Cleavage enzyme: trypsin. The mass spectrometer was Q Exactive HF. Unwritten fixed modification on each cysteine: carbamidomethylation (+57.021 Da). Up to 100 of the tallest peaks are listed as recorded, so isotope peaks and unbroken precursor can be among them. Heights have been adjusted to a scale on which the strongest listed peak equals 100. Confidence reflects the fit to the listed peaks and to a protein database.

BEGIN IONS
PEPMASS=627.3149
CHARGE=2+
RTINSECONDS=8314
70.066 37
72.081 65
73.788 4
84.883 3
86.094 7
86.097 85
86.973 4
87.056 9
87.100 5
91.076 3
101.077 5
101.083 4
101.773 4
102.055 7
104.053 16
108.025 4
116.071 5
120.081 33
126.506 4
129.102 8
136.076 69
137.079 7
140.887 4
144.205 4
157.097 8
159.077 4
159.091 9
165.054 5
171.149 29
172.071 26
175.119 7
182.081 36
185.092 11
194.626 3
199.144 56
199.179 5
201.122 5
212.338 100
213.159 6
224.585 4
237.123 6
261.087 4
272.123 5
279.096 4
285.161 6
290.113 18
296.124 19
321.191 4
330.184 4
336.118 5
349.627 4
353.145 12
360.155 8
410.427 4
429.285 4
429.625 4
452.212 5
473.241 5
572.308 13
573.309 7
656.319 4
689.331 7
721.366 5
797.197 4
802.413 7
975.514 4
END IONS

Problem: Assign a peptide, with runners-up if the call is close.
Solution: VVMPDFLVGNY [almost certain, 99%]

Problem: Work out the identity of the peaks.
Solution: 86.097 -> L/I immonium, 136.076 -> Y immonium, 72.081 -> V immonium, 199.144 -> b2, 70.066 -> P immonium, 182.081 -> y1, 120.081 -> F immonium, 171.149 -> a2, 172.071 -> GN internal, 296.124 -> y2, 104.053 -> M immonium, 572.308 -> PDFLV internal, 353.145 -> y3, 87.056 -> N immonium, 129.102 -> VG-CO internal, 157.097 -> VG internal, 360.155 -> PDF internal, 802.413 -> b7, 689.331 -> b6, 137.079 -> Y immonium 13C, 573.309 -> PDFLV internal 13C, 213.159 -> LV internal, 473.241 -> PDFL internal, 87.100 -> L/I immonium 13C, 452.212 -> y4, 336.118 -> y3-NH3, 330.184 -> b3, 279.096 -> y2-NH3

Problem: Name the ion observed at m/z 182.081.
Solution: The identity of the m/z 182.081 peak is y1: the last residue (Y), charge 1+.